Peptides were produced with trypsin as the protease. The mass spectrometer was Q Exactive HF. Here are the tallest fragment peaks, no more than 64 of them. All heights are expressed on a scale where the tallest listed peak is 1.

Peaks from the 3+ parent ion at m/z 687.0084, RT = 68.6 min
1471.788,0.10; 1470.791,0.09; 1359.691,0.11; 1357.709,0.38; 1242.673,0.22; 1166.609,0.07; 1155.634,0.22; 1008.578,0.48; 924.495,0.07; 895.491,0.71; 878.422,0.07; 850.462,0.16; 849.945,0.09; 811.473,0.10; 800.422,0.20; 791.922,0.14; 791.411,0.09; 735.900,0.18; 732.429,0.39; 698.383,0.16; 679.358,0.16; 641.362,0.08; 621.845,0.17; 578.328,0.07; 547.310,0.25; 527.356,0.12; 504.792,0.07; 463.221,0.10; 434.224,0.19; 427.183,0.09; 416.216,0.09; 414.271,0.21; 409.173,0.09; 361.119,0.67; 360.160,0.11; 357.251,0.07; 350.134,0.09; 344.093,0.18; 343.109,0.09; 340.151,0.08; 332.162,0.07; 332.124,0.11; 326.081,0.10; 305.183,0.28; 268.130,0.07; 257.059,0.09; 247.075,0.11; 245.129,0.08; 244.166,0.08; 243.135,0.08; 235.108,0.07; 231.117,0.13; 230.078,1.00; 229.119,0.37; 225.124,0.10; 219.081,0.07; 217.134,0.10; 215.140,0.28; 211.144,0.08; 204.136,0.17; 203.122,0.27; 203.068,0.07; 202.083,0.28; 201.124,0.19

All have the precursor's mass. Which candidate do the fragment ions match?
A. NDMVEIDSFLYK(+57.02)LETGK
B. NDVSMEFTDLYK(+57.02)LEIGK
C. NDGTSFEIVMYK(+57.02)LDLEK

(A)
Matched b and y fragment ions: 20 for A, 2 for B and 1 for C.

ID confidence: 90%
Assignments: 201.124 int(VE-28); 202.083 a2; 203.068 int(DS); 203.122 int(MV-28); 204.136 y2; 215.140 int(EI-28); 219.081 int(DM-28); 225.124 int(EI-18); 229.119 int(VE); 230.078 b2; 231.117 int(MV); 235.108 int(SF); 243.135 int(EI); 247.075 int(DM); 305.183 y3; 332.124 int(DSF-18); 343.109 b3-18; 344.093 b3-17; 350.134 int(DSF); 360.160 int(MVE); 361.119 b3; 416.216 y4-18; 434.224 y4; 463.221 int(IDSF); 504.792 y8^2+; 547.310 y5; 578.328 y9^2+; 621.845 y10^2+; 679.358 y11^2+; 732.429 y6; 735.900 y12^2+; 791.411 y13-18^2+; 800.422 y13^2+; 849.945 y14^2+; 895.491 y7; 1008.578 y8; 1155.634 y9; 1242.673 y10; 1357.709 y11; 1470.791 y12; 1471.788 y12 13C